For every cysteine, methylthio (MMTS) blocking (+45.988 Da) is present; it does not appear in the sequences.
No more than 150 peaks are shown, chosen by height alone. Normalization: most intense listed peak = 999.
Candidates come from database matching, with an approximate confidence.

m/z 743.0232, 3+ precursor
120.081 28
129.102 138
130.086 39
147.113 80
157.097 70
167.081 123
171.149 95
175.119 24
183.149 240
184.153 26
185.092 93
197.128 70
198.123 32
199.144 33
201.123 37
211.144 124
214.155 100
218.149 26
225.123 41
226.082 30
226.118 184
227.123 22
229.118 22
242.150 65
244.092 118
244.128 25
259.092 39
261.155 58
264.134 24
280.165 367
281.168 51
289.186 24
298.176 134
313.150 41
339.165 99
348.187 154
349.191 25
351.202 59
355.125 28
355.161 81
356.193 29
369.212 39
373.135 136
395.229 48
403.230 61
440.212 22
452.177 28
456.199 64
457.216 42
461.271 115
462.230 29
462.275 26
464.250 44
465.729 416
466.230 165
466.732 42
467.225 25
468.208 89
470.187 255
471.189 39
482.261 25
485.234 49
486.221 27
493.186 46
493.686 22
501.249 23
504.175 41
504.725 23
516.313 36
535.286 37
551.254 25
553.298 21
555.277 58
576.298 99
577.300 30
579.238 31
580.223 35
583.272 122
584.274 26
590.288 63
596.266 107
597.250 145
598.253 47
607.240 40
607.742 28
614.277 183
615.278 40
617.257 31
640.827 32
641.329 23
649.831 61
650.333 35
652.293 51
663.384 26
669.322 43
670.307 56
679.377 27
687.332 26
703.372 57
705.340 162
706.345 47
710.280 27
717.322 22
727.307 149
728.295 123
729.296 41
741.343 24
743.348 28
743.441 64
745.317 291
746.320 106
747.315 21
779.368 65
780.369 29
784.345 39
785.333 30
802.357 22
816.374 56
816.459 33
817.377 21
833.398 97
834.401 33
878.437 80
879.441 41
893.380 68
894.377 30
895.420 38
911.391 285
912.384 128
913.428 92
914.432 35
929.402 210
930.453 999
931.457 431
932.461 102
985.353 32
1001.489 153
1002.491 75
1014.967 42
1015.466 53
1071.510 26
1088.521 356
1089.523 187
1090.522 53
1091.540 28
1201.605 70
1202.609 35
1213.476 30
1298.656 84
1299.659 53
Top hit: QLNEEMPSPLSAPQEDISNK
P(correct): 0.99
Modifications: none
Chemical formula: C93H151N25O36S
Precursor error: +0.2 ppm
Bonds covered: 17 of 19
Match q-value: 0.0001
Species: Marchantia polymorpha
Measured neutral mass: 2226.048 Da
Order not fixed by the main ion series: Q1-L2, P7-S8
Annotation:
| m/z | ion |
|---|---|
| 930.453 | y8 |
| 931.457 | y8 isotope |
| 465.729 | y8(2+) |
| 280.165 | internal SPL-H2O |
| 1088.521 | y10 |
| 745.317 | b6 |
| 911.391 | b8-H2O |
| 470.187 | internal PQED |
| 183.149 | internal PL-CO |
| 929.402 | b8 |
| 1089.523 | y10 isotope |
| 226.118 | internal PQ |
| 614.277 | b5 |
| 466.230 | y8(2+) isotope |
| 705.340 | y6 |
| 348.187 | y3 |
| 1001.489 | y9 |
| 727.307 | b6-H2O |
| 597.250 | b5-NH3 |
| 129.102 | y1-H2O |
| 373.135 | internal NEE |
| 298.176 | internal SPL |
| 211.144 | internal PL |
| 167.081 | internal PS-H2O |
| 728.295 | b6-NH3 |
| 583.272 | internal PQEDI |
| 244.092 | internal NE |
| 461.271 | y4 |
| 596.266 | b5-H2O |
| 746.320 | b6 isotope |
| 932.461 | y8 2nd isotope |
| 214.155 | a2 |
| 576.298 | y5 |
| 339.165 | b3-NH3 |
| 833.398 | y7 |
| 185.092 | internal PS |
| 913.428 | y8-NH3 |
| 468.208 | b4-NH3 |
| 1298.656 | y12 |
| 355.161 | internal PQE |
| 147.113 | y1 |
| 1002.491 | y9 isotope |
| 1201.605 | y11 |
| 157.097 | internal PS-CO |
| 242.150 | b2 |
| 649.831 | y12(2+) |
| 261.155 | y2 |
| 670.307 | internal PQEDIS |
| 816.374 | y7-NH3 |
| 1090.522 | y10 2nd isotope |
| 1299.659 | y12 isotope |
| 281.168 | internal SPL-H2O isotope |
| 485.234 | b4 |
| 395.229 | internal PSPL |
| 706.345 | y6 isotope |
| 598.253 | b5-NH3 isotope |
| 466.732 | y8(2+) 2nd isotope |
| 457.216 | y8-NH3(2+) |
| 504.175 | internal NEEM |
| 729.296 | b6-NH3 isotope |
| 225.123 | b2-NH3 |
| 615.278 | b5 isotope |
| 259.092 | internal EE |
| 130.086 | y1-NH3 |
| 369.212 | internal PLSA |
| 471.189 | internal PQED isotope |
| 201.123 | internal LS |
| 650.333 | y12(2+) isotope |
| 914.432 | y8-NH3 isotope |
| 1202.609 | y11 isotope |
| 834.401 | y7 isotope |
| 640.827 | y12-H2O(2+) |
| 198.123 | internal PQ-CO |
| 226.082 | internal NE-H2O |
| 577.300 | y5 isotope |
| 356.193 | b3 |
| 355.125 | internal NEE-H2O |
| 486.221 | internal LNEE |
| 584.274 | internal PQEDI isotope |
| 687.332 | y6-H2O |
| 184.153 | internal PL-CO isotope |
| 462.275 | y4 isotope |
| 244.128 | y2-NH3 |
| 467.225 | b4-H2O |
| 482.261 | internal PSPLS |
| 349.191 | y3 isotope |
| 641.329 | y12-H2O(2+) isotope |
| 501.249 | y9(2+) |
| 717.322 | a6 |
| 227.123 | internal PQ isotope |
| 229.118 | internal DI |
| 553.298 | internal PSPLSA |
| 817.377 | y7-NH3 isotope |

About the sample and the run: The sample is from Marchantia polymorpha. The enzyme used for digestion was trypsin. Acquisition: HCD on Orbitrap Exploris 480.